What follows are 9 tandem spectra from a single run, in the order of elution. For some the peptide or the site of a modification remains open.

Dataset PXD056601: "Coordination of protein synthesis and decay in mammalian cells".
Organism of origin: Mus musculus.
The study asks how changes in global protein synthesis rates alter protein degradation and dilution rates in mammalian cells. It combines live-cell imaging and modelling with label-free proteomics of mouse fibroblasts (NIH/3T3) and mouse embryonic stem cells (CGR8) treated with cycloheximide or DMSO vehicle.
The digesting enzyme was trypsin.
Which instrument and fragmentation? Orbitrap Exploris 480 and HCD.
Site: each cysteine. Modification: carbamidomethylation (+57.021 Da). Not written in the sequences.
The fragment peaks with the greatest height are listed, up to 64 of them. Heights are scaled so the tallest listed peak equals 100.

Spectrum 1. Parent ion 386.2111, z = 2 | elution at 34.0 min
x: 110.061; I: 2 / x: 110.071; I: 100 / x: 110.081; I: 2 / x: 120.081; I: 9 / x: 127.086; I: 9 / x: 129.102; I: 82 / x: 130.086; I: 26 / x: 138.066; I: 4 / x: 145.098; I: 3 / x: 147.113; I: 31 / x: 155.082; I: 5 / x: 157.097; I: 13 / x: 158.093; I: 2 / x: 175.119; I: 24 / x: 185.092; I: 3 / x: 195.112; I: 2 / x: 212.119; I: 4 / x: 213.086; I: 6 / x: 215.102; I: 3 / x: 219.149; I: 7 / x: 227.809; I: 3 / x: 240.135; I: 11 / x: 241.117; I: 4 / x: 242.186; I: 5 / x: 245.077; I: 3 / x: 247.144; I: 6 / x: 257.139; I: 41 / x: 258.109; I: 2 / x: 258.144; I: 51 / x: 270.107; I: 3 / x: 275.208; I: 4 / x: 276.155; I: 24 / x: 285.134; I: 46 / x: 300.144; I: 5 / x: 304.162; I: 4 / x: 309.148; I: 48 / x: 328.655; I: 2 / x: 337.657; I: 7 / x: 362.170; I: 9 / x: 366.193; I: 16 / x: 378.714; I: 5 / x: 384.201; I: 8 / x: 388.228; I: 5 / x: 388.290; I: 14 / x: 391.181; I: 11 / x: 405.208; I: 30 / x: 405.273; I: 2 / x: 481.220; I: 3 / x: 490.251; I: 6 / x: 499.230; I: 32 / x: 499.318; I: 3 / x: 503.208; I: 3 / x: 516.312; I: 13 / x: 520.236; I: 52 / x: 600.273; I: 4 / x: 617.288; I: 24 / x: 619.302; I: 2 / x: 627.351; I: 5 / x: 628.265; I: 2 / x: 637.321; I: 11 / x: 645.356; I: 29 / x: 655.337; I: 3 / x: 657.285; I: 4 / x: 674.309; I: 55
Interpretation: unidentified

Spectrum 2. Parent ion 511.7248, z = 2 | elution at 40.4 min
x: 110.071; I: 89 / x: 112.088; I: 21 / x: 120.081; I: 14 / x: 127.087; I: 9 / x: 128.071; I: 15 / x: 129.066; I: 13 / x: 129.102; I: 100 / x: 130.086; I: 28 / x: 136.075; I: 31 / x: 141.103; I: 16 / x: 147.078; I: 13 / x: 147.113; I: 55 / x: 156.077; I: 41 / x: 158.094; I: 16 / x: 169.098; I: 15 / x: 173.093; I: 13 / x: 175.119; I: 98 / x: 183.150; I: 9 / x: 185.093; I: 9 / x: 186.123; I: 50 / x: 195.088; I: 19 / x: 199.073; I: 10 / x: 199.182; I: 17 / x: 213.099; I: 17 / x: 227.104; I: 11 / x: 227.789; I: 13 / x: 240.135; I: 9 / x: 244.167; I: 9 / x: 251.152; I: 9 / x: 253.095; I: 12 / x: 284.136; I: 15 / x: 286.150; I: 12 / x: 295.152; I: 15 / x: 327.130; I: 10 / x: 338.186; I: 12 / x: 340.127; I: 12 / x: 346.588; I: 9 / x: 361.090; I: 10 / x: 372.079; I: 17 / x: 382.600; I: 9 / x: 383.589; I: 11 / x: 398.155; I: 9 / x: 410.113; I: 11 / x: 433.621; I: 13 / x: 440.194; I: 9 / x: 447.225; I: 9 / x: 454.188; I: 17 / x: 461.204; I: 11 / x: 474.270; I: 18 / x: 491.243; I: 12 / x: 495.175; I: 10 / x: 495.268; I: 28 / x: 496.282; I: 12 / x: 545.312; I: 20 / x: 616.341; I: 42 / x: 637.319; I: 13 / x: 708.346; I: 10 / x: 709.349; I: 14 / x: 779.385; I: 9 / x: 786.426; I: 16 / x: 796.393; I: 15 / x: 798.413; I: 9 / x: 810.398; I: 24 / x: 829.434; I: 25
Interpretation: unassigned

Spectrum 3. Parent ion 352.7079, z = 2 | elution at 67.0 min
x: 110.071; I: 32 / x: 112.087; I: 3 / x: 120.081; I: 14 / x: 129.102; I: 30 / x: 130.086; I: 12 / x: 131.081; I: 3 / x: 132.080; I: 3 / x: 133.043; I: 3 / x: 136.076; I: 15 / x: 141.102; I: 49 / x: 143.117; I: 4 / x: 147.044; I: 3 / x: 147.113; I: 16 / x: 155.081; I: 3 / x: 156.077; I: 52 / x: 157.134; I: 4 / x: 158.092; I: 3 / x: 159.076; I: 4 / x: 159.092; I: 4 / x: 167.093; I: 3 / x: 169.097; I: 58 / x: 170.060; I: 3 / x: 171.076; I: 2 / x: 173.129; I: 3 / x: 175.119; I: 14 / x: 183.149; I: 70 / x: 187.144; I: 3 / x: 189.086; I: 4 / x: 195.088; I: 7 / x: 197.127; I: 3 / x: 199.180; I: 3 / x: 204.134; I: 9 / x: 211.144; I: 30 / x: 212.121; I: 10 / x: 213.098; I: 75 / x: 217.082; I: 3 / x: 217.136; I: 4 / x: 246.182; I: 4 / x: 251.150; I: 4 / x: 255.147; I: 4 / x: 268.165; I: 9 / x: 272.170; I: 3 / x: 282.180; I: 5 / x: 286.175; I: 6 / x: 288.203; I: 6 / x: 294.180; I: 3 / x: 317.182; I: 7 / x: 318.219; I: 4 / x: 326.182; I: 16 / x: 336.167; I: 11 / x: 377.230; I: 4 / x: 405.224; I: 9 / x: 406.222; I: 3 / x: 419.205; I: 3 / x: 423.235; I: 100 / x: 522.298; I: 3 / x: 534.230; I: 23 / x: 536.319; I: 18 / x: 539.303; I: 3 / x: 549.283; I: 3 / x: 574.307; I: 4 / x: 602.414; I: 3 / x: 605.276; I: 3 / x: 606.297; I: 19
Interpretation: no peptide assigned

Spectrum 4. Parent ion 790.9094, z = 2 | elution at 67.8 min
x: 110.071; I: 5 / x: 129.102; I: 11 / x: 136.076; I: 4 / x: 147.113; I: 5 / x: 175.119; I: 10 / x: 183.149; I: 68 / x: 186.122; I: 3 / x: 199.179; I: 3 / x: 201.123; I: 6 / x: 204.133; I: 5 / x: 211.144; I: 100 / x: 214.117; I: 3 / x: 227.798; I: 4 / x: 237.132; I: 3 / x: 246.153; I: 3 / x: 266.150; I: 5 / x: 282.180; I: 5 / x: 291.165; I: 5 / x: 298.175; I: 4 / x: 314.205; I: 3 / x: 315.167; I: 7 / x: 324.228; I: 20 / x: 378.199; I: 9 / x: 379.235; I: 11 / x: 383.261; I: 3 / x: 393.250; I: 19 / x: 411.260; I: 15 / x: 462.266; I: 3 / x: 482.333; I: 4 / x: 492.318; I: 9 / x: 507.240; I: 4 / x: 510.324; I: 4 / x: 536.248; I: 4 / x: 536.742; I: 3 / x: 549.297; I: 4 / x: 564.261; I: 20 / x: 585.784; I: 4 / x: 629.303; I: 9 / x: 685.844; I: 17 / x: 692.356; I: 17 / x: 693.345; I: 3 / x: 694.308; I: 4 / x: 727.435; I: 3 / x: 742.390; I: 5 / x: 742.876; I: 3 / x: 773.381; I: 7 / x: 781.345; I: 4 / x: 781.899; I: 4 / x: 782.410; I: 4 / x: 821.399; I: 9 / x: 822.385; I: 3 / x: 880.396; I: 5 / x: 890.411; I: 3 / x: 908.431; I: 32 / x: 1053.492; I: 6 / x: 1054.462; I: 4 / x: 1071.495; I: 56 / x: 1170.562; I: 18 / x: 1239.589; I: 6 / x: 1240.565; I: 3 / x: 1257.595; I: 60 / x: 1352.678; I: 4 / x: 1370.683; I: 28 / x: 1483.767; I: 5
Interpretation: no peptide assigned

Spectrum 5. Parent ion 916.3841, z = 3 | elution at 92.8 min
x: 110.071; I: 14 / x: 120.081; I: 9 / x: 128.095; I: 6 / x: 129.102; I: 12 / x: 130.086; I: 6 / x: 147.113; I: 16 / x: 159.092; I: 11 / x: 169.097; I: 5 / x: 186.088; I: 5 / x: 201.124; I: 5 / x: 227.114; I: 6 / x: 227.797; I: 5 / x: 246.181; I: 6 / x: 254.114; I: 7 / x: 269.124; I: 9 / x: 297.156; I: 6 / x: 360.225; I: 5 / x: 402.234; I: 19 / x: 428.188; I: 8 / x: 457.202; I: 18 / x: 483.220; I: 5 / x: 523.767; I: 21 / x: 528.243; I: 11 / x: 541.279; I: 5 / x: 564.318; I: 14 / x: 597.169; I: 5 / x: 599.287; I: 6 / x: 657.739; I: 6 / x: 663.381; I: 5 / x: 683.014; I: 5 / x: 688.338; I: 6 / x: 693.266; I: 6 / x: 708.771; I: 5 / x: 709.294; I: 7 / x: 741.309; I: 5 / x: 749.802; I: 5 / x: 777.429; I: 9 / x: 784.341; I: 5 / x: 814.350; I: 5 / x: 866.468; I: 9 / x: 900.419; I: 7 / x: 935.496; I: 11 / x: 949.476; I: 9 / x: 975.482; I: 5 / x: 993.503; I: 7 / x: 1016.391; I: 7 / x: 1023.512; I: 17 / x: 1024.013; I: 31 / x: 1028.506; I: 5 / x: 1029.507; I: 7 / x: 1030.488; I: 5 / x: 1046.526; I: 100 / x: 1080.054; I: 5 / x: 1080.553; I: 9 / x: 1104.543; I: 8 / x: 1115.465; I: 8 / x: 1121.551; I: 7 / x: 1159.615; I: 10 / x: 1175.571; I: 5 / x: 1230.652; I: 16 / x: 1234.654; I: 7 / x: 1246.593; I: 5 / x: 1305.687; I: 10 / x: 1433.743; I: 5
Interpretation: none found

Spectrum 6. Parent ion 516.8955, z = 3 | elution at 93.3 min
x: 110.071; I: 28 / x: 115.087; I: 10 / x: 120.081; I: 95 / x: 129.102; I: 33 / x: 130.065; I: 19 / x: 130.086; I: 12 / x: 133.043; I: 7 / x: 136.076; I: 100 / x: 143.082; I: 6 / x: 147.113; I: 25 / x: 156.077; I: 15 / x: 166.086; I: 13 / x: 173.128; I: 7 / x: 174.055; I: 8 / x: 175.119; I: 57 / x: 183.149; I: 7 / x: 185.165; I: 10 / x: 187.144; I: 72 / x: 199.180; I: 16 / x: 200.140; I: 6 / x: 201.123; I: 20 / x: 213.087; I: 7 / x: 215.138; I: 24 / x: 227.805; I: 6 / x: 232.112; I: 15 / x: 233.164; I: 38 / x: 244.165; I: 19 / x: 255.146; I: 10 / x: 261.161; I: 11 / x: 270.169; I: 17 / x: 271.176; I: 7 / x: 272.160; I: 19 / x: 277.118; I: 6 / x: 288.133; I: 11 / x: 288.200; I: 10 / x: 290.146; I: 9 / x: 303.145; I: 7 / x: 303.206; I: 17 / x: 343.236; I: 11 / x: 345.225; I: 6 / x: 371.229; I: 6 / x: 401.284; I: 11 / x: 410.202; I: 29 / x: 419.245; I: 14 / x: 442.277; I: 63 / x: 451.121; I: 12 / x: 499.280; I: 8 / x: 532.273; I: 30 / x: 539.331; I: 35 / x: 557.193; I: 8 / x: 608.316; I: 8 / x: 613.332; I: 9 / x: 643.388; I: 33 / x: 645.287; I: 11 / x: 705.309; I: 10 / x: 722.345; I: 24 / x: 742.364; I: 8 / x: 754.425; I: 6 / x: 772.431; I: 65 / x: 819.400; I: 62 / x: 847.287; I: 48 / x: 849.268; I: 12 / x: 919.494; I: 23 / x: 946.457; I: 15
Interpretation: unknown

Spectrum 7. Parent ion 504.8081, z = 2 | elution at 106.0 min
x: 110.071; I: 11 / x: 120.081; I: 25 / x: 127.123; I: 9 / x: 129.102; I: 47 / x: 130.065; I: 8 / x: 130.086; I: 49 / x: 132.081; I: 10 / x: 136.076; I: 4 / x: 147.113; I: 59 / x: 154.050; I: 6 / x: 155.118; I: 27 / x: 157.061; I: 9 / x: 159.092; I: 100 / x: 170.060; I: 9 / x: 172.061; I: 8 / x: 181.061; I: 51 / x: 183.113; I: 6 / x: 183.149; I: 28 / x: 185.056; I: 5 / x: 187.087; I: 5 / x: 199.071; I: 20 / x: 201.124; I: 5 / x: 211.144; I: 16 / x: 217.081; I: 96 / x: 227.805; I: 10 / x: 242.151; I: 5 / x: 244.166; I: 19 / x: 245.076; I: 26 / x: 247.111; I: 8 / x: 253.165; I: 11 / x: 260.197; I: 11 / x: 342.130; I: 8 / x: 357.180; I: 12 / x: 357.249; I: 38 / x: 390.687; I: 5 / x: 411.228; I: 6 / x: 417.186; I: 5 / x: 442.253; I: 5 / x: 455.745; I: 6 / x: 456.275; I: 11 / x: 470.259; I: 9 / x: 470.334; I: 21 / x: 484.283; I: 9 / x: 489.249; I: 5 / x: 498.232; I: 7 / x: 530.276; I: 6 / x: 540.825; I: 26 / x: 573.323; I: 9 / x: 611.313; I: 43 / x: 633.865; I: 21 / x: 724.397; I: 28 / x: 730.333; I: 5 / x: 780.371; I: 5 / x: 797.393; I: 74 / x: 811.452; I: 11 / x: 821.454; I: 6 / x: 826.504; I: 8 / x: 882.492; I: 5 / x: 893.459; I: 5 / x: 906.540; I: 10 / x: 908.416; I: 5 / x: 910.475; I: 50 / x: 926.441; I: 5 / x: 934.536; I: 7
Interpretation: no confident match
Several fragments fit a peptide of similar m/z: DEWLRPEDLPIK [z=3] - y1 147.113, b2 245.076, y2 260.197, y3 357.249, y4 470.334, b6 797.393, y7 811.452, b7 926.441

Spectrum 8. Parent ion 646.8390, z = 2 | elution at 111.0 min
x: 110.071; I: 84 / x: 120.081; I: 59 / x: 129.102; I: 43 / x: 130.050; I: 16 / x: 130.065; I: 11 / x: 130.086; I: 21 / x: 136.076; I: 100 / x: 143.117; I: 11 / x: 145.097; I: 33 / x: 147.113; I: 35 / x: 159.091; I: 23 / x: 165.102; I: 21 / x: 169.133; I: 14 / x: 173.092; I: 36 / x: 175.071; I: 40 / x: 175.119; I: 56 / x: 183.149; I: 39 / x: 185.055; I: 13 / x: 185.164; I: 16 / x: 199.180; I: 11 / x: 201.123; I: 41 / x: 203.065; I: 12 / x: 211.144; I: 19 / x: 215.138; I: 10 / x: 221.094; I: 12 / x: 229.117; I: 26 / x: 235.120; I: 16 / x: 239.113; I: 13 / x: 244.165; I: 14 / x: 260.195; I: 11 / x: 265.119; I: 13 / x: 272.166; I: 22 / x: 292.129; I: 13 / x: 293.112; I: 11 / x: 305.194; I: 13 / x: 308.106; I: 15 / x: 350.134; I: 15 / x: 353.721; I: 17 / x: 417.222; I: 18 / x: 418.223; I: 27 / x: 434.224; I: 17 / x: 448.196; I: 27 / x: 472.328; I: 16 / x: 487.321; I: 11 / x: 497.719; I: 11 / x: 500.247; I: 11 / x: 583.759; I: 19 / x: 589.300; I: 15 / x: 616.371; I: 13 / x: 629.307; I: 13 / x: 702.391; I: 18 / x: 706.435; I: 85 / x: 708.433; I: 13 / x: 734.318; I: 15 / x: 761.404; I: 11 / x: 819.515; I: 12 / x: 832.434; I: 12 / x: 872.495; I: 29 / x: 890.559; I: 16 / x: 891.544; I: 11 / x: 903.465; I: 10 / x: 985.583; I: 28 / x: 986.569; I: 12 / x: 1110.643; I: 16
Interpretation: FCLGLLSNVNR, 0.65
Ion assignments:
175.119  y1
589.300  y5
702.391  y6
872.495  y8
985.583  y9
308.106  b2
120.081  F immonium

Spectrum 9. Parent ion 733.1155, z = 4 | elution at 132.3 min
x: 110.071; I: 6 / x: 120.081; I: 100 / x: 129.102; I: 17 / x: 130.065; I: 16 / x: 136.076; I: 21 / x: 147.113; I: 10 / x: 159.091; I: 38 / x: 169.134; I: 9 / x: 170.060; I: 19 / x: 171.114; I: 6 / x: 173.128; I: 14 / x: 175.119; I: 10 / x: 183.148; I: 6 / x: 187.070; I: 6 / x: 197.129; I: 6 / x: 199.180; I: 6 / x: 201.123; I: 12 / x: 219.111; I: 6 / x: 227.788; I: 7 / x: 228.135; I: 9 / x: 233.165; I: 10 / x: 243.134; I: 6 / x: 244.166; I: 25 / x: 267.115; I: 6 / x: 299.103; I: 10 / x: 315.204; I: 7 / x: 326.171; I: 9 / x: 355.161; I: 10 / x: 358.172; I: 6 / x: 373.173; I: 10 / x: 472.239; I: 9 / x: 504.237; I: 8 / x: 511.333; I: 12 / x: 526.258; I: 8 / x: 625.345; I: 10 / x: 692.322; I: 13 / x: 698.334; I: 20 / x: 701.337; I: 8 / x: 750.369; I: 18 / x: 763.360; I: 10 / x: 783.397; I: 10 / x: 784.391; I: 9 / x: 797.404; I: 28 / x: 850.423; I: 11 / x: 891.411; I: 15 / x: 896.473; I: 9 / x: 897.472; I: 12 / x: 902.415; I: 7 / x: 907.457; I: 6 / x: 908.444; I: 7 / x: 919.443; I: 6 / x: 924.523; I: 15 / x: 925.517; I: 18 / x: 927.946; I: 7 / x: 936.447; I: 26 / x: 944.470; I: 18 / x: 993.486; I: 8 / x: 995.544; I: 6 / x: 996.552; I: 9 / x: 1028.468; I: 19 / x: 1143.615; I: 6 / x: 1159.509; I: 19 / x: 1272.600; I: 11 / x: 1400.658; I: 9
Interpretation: unassigned